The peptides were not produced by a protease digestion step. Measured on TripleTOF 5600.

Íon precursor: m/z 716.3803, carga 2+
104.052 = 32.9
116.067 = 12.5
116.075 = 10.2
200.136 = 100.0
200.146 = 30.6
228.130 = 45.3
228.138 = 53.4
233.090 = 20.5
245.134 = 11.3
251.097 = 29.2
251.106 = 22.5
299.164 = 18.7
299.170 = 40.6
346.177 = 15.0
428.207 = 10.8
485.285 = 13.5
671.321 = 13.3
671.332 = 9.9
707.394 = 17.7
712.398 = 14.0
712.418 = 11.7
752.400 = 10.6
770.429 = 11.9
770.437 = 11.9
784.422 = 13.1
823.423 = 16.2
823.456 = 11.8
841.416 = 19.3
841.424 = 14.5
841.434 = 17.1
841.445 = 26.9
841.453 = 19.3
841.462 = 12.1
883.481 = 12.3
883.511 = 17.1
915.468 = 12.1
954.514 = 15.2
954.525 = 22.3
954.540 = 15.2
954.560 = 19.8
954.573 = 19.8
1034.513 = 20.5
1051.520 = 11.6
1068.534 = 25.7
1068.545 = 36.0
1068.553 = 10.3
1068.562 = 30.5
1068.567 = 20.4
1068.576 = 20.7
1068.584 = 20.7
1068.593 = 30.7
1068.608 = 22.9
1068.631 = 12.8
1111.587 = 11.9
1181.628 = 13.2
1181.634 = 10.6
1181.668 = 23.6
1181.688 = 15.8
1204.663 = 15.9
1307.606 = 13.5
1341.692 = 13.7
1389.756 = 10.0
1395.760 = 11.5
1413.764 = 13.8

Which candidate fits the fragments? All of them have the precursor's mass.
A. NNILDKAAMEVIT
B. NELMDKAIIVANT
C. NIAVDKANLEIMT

Best fit: C

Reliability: 99%
What each peak is:
m/z 251.11: y2
m/z 1034.51: y9
m/z 228.14: b2
m/z 299.17: b3
m/z 712.40: b7
m/z 1068.57: b10
m/z 1181.67: b11
m/z 233.09: y2-H2O
m/z 346.18: y3-H2O
m/z 1051.52: b10-NH3
m/z 200.14: a2
m/z 707.39: prec-H2O(2+)
m/z 428.21: int ANLE
m/z 104.05: immonium M